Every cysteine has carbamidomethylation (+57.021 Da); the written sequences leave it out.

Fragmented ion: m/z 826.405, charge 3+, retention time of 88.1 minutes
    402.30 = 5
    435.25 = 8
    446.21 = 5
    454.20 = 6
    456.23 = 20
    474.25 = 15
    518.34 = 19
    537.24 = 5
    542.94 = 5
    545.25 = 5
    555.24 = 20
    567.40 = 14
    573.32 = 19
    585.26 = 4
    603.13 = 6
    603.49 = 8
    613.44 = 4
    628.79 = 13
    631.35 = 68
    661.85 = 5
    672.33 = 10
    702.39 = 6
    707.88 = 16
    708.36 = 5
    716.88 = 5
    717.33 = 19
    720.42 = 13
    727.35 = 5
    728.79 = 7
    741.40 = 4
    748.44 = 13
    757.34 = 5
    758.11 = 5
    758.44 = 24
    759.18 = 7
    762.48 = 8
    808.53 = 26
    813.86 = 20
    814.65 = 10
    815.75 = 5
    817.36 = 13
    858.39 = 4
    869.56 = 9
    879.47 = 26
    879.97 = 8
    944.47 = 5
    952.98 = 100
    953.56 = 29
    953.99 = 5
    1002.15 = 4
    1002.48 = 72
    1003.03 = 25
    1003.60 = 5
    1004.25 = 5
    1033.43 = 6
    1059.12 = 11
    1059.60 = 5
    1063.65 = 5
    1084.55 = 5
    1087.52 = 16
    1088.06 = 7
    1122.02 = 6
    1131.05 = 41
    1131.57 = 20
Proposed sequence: TDSGLVFLETASGDGASPGPTDKVR, 99%
Mods: none
Molecular formula: C105H169N29O40
Bonds covered: 13 of 24
Protein match: peptidylprolyl isomerase (AB1Y20_018434, A0AB34JPW5)
Position in protein: 135-159
Species: Prymnesium parvum
Fragment assignments: y3 = 402.30; y8²⁺ = 435.25; b5-H2O = 456.23; b5 = 474.25; b6-H2O = 555.24; b6 = 573.32; y13²⁺ = 628.79; y14²⁺ = 672.33; b7-H2O = 702.39; y15²⁺ = 707.88; b7 = 720.42; y16²⁺ = 758.44; y8 = 869.56; y18²⁺ = 879.47; y19²⁺ = 952.98; y20²⁺ = 1002.48; y21²⁺ = 1059.12; b10 = 1063.65; y11 = 1084.55; y22²⁺ = 1087.52; y23²⁺ = 1131.05

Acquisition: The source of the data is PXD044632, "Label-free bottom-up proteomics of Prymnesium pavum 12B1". Biological source: Prymnesium parvum. Conditions of this sample: strain: 12B1; material: lyophilized cell pellet; extract: tryptic peptides (urea/SDS lysate). Enzymatic digestion was performed using trypsin. Instrument: Orbitrap Fusion; fragmentation: CID. Fragment masses are of low resolution, good to about 0.5 m/z.